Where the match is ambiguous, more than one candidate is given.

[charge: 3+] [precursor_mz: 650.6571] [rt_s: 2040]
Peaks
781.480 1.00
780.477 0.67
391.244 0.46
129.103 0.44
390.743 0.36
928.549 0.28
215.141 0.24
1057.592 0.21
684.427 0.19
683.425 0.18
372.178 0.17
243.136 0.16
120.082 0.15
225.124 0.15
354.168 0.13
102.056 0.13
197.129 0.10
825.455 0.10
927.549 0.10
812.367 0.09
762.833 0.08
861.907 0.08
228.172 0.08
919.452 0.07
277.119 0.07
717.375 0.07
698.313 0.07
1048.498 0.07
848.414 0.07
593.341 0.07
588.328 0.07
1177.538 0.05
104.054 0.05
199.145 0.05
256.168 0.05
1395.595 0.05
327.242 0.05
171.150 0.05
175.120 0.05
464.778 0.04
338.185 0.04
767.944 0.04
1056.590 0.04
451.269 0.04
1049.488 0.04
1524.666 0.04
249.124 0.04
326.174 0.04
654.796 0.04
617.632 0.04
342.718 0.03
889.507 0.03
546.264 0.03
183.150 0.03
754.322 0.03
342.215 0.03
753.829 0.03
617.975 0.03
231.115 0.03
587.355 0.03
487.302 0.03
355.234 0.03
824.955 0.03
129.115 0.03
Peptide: VKVVESMEEAMEHIYR
Match probability: 99%
Modifications: none | Calculated monoisotopic mass: 1948.9387 Da | Precursor mass error: +5.5 ppm | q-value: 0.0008 | From protein: Gamma-glutamyl phosphate reductase (proA, A0A1M6FHS5) | Neutral mass: 1948.949 Da | Residues whose order the peaks leave open: none
Peak assignments:
- 102.056: imm E
- 104.054: imm M
- 129.115: imm R
- 175.120: y1
- 228.172: b2
- 327.242: b3
- 338.185: y2
- 451.269: y3
- 588.328: y4
- 617.632: y15^3
- 654.796: y10^2
- 698.313: y11^2
- 717.375: y5
- 753.829: y12-H2O^2
- 754.322: y12-NH3^2
- 762.833: y12^2
- 812.367: y13^2
- 848.414: y6
- 861.907: y14^2
- 919.452: y7
- 1048.498: y8
- 1177.538: y9
- 1524.666: y12

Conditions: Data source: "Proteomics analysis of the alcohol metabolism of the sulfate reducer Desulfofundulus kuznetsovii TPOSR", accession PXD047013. Organism(s): Desulfofundulus sp. TPOSR. Cleavage enzyme: trypsin. Mass spectrometer Orbitrap Exploris 480, fragmentation HCD.